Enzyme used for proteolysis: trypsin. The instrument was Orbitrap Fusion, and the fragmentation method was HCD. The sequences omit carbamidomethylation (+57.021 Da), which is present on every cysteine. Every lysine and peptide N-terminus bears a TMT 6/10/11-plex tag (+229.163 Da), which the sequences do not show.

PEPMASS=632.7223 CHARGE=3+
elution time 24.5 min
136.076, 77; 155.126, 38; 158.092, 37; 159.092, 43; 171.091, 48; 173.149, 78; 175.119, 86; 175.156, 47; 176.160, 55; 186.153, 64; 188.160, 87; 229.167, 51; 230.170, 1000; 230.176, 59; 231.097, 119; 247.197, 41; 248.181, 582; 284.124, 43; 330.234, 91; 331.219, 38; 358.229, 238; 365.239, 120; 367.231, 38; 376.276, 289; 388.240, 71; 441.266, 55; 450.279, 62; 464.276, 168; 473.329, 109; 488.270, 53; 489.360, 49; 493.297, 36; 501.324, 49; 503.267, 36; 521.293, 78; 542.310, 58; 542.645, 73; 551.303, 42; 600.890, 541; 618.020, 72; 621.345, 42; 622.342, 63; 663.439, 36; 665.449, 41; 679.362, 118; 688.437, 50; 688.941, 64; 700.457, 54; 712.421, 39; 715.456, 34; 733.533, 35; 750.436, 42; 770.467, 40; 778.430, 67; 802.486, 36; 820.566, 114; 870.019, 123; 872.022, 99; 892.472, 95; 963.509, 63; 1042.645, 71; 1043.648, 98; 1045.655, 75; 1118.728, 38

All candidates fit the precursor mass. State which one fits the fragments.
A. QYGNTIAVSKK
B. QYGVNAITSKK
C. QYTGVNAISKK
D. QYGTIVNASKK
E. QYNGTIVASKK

Option C, QYTGVNAISKK. Matched b and y ions: 6 for A, 6 for B, 12 for C, 7 for D and 6 for E.

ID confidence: 99%
Peak labels: 136.076 [Y immonium], 230.170 [tag ion], 330.234 [a1+], 358.229 [b1+], 376.276 [y1+], 493.297 [a2+], 521.293 [b2+], 600.890 [y7-NH3++], 622.342 [b3+], 679.362 [b4+], 688.437 [y9++], 688.941 [y9++ isotope], 733.533 [y2+], 750.436 [a5+], 778.430 [b5+], 820.566 [y3+], 892.472 [b6+], 963.509 [b7+], 1118.728 [y6+]